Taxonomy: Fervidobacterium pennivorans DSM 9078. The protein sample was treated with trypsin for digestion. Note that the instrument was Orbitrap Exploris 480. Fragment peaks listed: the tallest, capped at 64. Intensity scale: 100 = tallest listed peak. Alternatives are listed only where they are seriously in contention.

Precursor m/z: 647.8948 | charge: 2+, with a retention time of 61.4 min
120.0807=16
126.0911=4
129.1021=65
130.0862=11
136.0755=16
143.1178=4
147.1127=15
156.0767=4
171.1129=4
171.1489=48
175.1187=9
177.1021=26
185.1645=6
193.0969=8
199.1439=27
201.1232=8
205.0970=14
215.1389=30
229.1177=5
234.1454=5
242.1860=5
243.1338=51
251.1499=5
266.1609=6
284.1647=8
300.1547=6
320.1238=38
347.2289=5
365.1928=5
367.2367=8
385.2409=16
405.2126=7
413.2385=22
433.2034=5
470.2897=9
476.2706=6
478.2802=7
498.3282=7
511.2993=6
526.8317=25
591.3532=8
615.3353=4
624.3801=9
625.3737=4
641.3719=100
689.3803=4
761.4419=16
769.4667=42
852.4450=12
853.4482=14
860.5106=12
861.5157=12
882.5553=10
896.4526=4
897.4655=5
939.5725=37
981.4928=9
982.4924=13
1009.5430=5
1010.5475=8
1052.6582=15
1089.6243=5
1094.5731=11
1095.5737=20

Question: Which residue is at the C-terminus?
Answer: R (arginine).

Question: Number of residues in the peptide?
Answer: 13 amino acid residues.

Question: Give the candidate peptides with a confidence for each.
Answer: LEIGIKPAGLGAR
Probability correct: 99%
Next best: nothing close

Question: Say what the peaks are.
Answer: 143.1178 internal IG-CO, 171.1129 internal IG, 175.1187 y1+, 215.1389 a2+, 242.1860 internal IK, 243.1338 b2+, 300.1547 internal EIG, 367.2367 b7-H2O++, 385.2409 y8++, 413.2385 b4+, 470.2897 y10++, 526.8317 y11++, 591.3532 y12++, 641.3719 y7+, 769.4667 y8+, 861.5157 b9-H2O+, 882.5553 y9+, 939.5725 y10+, 1052.6582 y11+

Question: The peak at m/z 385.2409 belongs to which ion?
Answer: m/z 385.2409 is assigned as y8++, that is, the last 8 residues (KPAGLGAR), charge 2+.